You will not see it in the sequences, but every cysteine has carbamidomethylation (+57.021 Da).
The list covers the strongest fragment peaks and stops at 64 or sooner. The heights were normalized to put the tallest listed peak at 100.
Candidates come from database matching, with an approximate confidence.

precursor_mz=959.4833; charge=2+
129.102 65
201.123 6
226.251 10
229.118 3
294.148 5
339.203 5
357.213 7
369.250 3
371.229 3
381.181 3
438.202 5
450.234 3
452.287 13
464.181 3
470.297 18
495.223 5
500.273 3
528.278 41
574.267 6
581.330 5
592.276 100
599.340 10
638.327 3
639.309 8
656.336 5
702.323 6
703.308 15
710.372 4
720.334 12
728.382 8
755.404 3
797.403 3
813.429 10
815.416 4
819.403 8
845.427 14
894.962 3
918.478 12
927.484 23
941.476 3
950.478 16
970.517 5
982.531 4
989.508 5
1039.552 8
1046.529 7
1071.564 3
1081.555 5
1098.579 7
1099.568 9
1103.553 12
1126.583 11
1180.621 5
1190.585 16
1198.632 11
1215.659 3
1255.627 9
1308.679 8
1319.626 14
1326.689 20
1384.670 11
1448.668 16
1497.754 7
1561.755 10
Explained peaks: 129.10 (y1-H2O) | 201.12 (a2) | 229.12 (b2) | 294.15 (y2) | 339.20 (b3-H2O) | 357.21 (b3) | 371.23 (internal KLE) | 381.18 (y3) | 438.20 (y4) | 452.29 (b4-H2O) | 470.30 (b4) | 495.22 (y5) | 500.27 (internal KLEE) | 528.28 (y6-CH4SO) | 574.27 (y6-H2O) | 581.33 (b5-H2O) | 592.28 (y6) | 599.34 (b5) | 656.34 (y7-CH4SO) | 702.32 (y7-H2O) | 703.31 (y7-NH3) | 710.37 (b6-H2O) | 720.33 (y7) | 728.38 (b6) | 755.40 (y8-CH4SO) | 797.40 (b7-H2O) | 813.43 (y17-CH4SO 2+) | 815.42 (b7) | 819.40 (y8) | 845.43 (y17 2+) | 894.96 (y18 2+) | 927.48 (prec-CH4SO 2+) | 950.48 (prec-H2O 2+) | 982.53 (y11-CH4SO) | 989.51 (y10) | 1039.55 (y12-CH4SO) | 1046.53 (y11) | 1071.56 (a11) | 1081.56 (b11-H2O) | 1099.57 (b11) | 1103.55 (y12) | 1126.58 (y13-CH4SO) | 1180.62 (b12-H2O) | 1190.59 (y13) | 1198.63 (b12) | 1255.63 (y14-CH4SO) | 1308.68 (b13-H2O) | 1319.63 (y14) | 1326.69 (b13) | 1384.67 (y15-CH4SO) | 1448.67 (y15) | 1497.75 (y16-CH4SO) | 1561.76 (y16)
Putative peptide: EVKLEESGGGLVQPGGSM(+15.99)K (99%)
Modified residues: oxidation on M18; Formula: C80H136N22O30S; Calculated mass: 1916.9513 Da; Measured neutral mass: 1916.952 Da; Order not fixed by the main ion series: G10-L11, M18-K19

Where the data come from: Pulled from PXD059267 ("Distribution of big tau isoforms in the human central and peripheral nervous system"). The sample is from Homo sapiens. Sample details: material: spinal cord. The protease used was trypsin. For these measurements the instrument was Orbitrap Exploris 480 and fragmentation was done by HCD.